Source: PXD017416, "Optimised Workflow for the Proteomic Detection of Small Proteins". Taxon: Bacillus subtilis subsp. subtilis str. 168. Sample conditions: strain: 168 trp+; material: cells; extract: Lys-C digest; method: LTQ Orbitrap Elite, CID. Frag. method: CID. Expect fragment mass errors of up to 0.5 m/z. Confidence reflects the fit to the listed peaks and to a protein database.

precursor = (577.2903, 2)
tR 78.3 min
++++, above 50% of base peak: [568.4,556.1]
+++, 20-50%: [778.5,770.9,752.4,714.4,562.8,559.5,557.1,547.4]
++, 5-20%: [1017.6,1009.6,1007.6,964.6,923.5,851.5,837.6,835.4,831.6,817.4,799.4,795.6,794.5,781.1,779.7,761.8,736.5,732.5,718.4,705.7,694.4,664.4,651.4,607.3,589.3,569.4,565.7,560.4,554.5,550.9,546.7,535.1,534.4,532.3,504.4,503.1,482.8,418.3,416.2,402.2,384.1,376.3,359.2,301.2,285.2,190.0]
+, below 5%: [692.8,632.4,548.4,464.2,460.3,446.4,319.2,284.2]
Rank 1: unknown